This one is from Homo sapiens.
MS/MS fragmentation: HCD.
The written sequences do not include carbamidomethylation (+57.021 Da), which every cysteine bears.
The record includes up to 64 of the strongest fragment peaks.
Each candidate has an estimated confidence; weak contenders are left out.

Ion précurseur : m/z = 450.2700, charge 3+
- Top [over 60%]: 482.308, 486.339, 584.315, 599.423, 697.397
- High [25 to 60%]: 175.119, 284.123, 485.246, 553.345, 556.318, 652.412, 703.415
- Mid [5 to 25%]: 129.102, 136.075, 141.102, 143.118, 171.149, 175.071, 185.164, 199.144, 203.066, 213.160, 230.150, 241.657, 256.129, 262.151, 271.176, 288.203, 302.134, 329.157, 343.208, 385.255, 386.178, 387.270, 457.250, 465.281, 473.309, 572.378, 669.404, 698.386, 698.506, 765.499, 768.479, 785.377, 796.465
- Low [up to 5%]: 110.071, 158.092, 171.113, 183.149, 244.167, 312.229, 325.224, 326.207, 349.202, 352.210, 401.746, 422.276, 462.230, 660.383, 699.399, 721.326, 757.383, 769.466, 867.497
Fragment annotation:
mz,ion
175.12,y1+ +R
288.20,y2+ +L
385.26,y3+ +P
482.31,y4+ +P
241.66,y4++
553.35,y5+ +A
652.41,y6+ +V
765.50,y7+ +L
329.16,b3+ +RGD
386.18,b4+ +G
485.25,b5+ +V
584.32,b6+ +V
697.40,b7+ +L
349.20,b7++
796.47,b8+ +V
867.50,b9+ +A
158.09,y1-NH3+
271.18,y2-NH3+
465.28,y4-NH3+
457.25,a5+
556.32,a6+
669.40,a7+
143.12,internal VA-CO
171.11,internal VA
171.15,internal VV-CO
185.16,internal VL-CO
199.14,internal VV
213.16,internal VL
312.23,internal VVL
Peptide call: RGDGVVLVAPPLR
Estimated confidence: probable, 90%
Precursor error: -7.8 ppm
Cleavages seen: 10 of 12
Source protein: U6 snRNA-associated Sm-like protein LSm3 (LSM3, P62310)
Species: Homo sapiens
Precursor neutral mass: 1347.788 Da